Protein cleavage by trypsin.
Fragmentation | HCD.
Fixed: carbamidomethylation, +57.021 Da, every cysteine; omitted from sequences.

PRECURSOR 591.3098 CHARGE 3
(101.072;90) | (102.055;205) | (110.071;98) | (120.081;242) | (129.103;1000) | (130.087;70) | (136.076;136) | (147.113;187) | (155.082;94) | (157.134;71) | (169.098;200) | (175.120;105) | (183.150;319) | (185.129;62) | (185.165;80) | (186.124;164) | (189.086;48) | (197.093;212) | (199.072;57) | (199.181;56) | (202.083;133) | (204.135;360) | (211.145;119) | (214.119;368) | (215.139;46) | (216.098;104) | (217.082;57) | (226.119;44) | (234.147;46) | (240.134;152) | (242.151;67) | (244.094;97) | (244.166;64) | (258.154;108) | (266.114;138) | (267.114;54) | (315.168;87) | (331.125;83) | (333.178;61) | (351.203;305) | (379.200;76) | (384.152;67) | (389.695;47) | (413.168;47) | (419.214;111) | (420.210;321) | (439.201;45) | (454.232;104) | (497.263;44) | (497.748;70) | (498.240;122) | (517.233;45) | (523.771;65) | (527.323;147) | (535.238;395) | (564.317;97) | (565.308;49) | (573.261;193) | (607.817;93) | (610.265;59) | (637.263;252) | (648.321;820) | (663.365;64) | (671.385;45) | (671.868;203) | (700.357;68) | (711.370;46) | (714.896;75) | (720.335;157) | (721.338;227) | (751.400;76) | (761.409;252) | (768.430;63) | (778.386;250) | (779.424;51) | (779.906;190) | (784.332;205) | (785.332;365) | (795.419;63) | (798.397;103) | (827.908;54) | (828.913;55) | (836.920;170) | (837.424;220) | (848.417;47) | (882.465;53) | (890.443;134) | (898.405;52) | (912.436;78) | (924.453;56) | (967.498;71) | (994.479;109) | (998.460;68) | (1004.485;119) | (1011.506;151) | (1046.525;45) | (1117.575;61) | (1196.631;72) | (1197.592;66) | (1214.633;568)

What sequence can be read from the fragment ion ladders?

Precursor m/z 591.3098, charge 3+, neutral mass 1770.908 Da.

Reading from the C-terminal end, the y series starts at water plus a proton (19.018):
y1 147.113: +128.095 = K
y2 204.135: +57.022 = G
y3 333.178: +129.043 = E
y4 420.210: +87.032 = S
y5 535.238: +115.028 = D
y6 648.321: +113.083 = L/I
y7 761.409: +113.088 = L/I
y8 890.443: +129.034 = E
y9 1004.485: +114.042 = N
y10 1117.575: +113.090 = L/I
y11 1214.633: +97.058 = P
Mass difference, last y ion to MH+: 557.28 = an open gap

b ladder, read from the N-terminal end, beginning with a proton (1.007):
b2 214.119: +213.112 = a gap that may be G + R, or N + V (this step gives no order)
b? 768.430: +554.311 = an open gap
b? 882.465: +114.035 = N
b? 1011.506: +129.041 = E

From b 214.119, y 1214.633 and the neutral mass: 344.17 = an open gap

Putting the steps together: <gap 213.112><gap 344.17>PLNELLDSEGK. This is not a full sequence. L is written for L/I.

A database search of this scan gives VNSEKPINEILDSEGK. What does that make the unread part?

213.112 = VN (calculated 213.111)
344.17 = SEK (calculated 344.170)
Whole peptide: calculated 1770.900 Da, measured 1770.908.

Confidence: 0.99
Labelled peaks: 147.113 y1, 204.135 y2, 333.178 y3, 420.210 y4, 535.238 y5, 648.321 y6, 761.409 y7, 890.443 y8, 1004.485 y9, 1117.575 y10, 1214.633 y11, 607.817 y11++, 671.868 y12++, 779.906 y14++, 836.920 y15++, 214.119 b2, 768.430 b7, 882.465 b8, 1011.506 b9, 129.103 y1-H2O, 130.087 y1-NH3, 315.168 y3-H2O, 517.233 y5-H2O, 1196.631 y11-H2O, 1197.592 y11-NH3, 827.908 y15-H2O++, 197.093 b2-NH3, 413.168 b4-NH3, 751.400 b7-NH3, 994.479 b9-NH3, 497.263 b9-H2O++, 497.748 b9-NH3++, 711.370 b13-H2O++, 186.124 a2, 183.150 int PI-CO, 189.086 int SE-CO, 199.072 int SE-H2O, 202.083 int NS, 211.145 int PI, 216.098 int NE-CO, 217.082 int SE, 244.094 int NE, 331.125 int NSE, 454.232 int PINE, 102.055 immonium E, 837.424 y15++ isotope